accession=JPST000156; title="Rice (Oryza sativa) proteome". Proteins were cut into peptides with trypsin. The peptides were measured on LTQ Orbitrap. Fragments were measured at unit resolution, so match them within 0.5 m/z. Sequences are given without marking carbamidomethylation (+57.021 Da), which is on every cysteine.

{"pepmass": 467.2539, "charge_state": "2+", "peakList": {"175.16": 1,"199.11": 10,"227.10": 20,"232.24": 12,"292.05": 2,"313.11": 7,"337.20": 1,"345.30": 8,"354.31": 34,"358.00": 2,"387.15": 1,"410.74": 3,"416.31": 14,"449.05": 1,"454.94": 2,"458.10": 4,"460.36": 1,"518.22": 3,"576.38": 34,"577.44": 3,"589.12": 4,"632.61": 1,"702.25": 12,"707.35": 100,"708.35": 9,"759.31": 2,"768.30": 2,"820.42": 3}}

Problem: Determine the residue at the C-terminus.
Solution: Arginine, R.

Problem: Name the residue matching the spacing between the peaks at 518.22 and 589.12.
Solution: The difference is 70.90, which corresponds to alanine (A), residue mass 71.04.

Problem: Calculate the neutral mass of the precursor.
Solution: The value is 932.493 Da, the product of (m/z − 1.00728) and 2.

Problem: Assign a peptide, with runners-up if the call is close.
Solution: LLMCALGR
Estimated probability: 0.99

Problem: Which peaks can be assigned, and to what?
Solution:
  175.16 y1+
  199.11 a2+
  227.10 b2+
  232.24 y2+
  345.30 y3+
  354.31 y6++
  358.00 b3+
  410.74 y7++
  416.31 y4+
  458.10 p-H2O++
  518.22 b4+
  576.38 y5+
  577.44 y5+ isotope
  589.12 b5+
  702.25 b6+
  707.35 y6+
  708.35 y6+ isotope
  820.42 y7+

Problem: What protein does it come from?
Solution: DNA-directed RNA polymerase subunit beta (LOC_Os03g44484, Q10G20), residues 410 to 417; it is shared, with other genes numbering 1.